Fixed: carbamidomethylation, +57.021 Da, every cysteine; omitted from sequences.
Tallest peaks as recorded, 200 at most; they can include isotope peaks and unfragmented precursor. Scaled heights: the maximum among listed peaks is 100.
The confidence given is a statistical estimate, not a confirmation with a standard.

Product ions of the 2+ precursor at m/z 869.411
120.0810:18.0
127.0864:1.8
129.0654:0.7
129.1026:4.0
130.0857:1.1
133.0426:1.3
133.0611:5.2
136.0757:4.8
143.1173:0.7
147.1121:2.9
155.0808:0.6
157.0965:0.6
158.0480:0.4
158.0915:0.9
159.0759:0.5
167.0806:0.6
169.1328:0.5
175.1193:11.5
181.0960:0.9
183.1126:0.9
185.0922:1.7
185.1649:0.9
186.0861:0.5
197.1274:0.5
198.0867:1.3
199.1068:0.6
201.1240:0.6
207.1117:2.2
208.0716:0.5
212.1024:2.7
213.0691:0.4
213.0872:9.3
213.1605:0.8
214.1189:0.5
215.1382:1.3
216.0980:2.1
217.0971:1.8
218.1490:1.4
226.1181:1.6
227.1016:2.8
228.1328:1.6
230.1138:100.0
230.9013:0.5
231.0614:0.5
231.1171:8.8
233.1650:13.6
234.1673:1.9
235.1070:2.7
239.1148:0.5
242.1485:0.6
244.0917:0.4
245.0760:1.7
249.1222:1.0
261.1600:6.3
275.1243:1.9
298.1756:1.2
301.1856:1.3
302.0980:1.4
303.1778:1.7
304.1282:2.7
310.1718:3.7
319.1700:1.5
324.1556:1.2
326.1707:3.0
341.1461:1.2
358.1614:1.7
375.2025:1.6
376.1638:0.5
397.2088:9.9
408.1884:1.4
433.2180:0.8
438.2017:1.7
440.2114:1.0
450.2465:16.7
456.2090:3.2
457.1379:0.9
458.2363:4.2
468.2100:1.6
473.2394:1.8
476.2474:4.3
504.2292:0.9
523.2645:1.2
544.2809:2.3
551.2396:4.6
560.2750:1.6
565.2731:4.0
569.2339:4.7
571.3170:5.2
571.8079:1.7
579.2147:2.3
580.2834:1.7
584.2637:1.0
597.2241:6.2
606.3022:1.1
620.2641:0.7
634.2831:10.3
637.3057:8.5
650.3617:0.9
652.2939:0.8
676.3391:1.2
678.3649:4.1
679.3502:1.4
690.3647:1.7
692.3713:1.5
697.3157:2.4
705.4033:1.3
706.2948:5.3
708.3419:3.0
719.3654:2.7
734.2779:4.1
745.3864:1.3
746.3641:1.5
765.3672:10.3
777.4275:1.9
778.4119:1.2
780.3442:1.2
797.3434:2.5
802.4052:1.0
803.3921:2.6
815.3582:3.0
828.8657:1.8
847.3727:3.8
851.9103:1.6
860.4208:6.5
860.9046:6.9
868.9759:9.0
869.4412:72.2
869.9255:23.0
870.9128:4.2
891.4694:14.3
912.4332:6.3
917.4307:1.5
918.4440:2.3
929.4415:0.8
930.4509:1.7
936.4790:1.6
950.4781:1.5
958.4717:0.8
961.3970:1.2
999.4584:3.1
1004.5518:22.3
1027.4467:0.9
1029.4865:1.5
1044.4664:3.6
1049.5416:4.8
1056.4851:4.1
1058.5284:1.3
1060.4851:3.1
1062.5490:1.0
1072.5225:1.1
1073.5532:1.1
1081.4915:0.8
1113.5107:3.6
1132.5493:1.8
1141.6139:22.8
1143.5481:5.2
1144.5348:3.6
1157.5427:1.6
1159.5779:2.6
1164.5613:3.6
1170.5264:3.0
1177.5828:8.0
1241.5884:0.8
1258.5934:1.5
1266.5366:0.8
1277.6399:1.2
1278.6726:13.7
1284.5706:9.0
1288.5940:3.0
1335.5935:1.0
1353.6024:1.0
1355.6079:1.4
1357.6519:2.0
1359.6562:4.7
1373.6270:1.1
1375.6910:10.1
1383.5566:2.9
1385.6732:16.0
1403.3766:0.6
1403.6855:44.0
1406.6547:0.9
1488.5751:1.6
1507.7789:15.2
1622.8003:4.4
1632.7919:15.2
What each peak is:
175.1193: y1
303.1778: y2
450.2465: y3
565.2731: y4
678.3649: y5
777.4275: y6
891.4694: y7
1004.5518: y8
1141.6139: y9
1278.6726: y10
690.3647: y11²⁺
1507.7789: y13
1622.8003: y14
231.0614: b2
302.0980: b3
597.2241: b6
847.3727: b8
1060.4851: b10
1288.5940: b12
158.0915: y1-NH3
433.2180: y3-NH3
745.3864: y13-H2O²⁺
803.3921: y14-NH3²⁺
579.2147: b6-H2O
569.2339: a6
860.4208: parent-H2O²⁺
860.9046: parent-NH3²⁺
212.1024: int. AGT-H2O
230.1138: int. AGT
244.0917: int. DAG
120.0810: F immonium
231.1171: int. AGT isotope
Proposed peptides:
#1 DDAGTHHLNVLDFQR, probability 90%
Modified residues: none
Bond coverage: 14 of 14
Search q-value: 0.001
Source protein: 1,4-dihydroxy-2-naphthoyl-CoA synthase (menB, A0A7H8UEQ3)
Protein's organism: Enterobacter cloacae
Observed mass: 1736.807 Da
Specificity: one end was not made by the enzyme

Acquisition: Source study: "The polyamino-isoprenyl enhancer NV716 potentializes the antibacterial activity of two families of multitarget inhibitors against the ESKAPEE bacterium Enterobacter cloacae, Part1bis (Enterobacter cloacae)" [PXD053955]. Source organism: Enterobacter cloacae. The protease used was trypsin. Instrument = Q Exactive Plus. The software merged each recognised isotope cluster into one peak at charge 1.